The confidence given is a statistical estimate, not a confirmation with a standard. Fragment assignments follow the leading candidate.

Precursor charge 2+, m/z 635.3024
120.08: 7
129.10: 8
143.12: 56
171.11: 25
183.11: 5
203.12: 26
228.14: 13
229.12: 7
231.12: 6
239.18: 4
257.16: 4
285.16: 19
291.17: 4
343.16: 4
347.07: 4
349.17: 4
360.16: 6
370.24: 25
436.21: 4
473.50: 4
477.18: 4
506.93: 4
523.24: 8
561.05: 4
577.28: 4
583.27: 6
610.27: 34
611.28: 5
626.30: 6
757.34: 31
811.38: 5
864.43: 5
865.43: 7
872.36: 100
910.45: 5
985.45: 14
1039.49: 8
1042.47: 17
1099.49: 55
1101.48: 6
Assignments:
y3+: 349.17
y4+: 436.21
y5+: 523.24
y6+: 610.27
y7+: 757.34
y8+: 872.36
y9+: 985.45
y10+: 1042.47
y11+: 1099.49
b2+: 171.11
b3+: 228.14
b4+: 285.16
y1-H2O+: 129.10
a2+: 143.12
a4+: 257.16
precursor-H2O++: 626.30
int. ID: 229.12
int. GGID: 343.16
imm. F: 120.08
Rank 1: GLGGIDFSSSSDK
Certainty: 99%
Formula: C53H84N14O22
Monoisotopic mass: 1268.5885 Da
Error: +1.4 ppm
Source protein: Nucleoporin p58/p45 (NUP58, Q9BVL2)
Residues: 215-227

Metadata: The analysed material came from Homo sapiens. Method used for fragmentation: HCD.